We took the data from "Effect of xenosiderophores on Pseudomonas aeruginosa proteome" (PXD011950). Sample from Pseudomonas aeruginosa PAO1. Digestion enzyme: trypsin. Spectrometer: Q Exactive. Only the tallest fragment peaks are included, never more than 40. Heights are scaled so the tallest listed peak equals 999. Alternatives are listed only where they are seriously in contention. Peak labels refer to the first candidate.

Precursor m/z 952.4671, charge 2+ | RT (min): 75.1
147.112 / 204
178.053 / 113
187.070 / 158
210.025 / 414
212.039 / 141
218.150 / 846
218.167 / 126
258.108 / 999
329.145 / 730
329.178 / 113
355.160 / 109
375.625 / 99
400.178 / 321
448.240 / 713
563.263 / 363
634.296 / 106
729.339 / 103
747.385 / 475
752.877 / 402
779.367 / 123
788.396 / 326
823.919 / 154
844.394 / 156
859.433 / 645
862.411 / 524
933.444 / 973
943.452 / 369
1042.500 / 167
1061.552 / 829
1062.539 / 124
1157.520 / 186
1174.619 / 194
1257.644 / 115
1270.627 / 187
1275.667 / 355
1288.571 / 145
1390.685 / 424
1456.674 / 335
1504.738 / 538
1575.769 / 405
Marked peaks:
147.112,y1
187.070,b2
218.150,y2
258.108,b3
329.145,b4
329.178,y3-H2O
400.178,b5
448.240,y4
563.263,y5
634.296,y6
747.385,y7
752.877,y14 2+
779.367,b16 2+
788.396,y15 2+
823.919,y16 2+
844.394,y8-H2O
859.433,y17 2+
862.411,y8
933.444,y9
943.452,p-H2O 2+
1042.500,b11
1061.552,y10
1157.520,b12
1174.619,y11
1257.644,y12-H2O
1270.627,b13
1275.667,y12
1390.685,y13
1456.674,b15
1504.738,y14
1575.769,y15
Interpretation: ADAAANDTLKADLADTEAK
Match confidence: secure
Alternatives: nothing close
Calculated mass: 1902.9171 Da
Cleavages seen: 17 of 18
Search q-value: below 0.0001
Protein's organism: Pseudomonas aeruginosa
Order not shown by the fragments: A1-D2